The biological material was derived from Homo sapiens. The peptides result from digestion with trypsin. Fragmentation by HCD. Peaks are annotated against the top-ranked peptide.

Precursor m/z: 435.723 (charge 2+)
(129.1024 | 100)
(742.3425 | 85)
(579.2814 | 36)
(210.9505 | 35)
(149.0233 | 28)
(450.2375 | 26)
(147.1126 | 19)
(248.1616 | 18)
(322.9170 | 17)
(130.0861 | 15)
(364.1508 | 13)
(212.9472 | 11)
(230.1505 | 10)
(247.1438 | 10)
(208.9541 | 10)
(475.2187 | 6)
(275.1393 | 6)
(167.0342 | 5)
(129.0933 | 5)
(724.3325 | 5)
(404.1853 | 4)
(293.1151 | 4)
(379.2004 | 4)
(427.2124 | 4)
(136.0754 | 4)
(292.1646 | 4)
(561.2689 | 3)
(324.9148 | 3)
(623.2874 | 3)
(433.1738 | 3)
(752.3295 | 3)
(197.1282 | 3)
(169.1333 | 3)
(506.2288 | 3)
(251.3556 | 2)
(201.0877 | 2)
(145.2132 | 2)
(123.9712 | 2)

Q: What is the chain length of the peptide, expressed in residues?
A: 7 amino acid residues.

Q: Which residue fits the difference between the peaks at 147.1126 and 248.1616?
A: Gap of 101.0490 observed, consistent with residue mass 101.0477 for threonine (T).

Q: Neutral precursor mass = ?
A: Evaluating 2 × (m/z − 1.00728) gives 869.431 Da.

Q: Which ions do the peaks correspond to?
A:
mz,ion
147.1126,y1 +K
248.1616,y2 +T
379.2004,y3 +M
450.2375,y4 +A
579.2814,y5 +E
742.3425,y6 +Y
292.1646,b2 +KY
623.2874,b5 +EAM
724.3325,b6 +T
129.1024,y1-H2O
130.0861,y1-NH3
230.1505,y2-H2O
561.2689,y5-H2O
275.1393,b2-NH3
404.1853,b3-NH3
475.2187,b4-NH3
427.2124,p-NH3^2
201.0877,internal-EA
293.1151,internal-YE
364.1508,internal-YEA
433.1738,internal-EAMT
136.0754,imm(Y)

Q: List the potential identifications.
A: KYEAMTK
Reliability: 0.99

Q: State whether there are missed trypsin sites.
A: missed=1; after K1.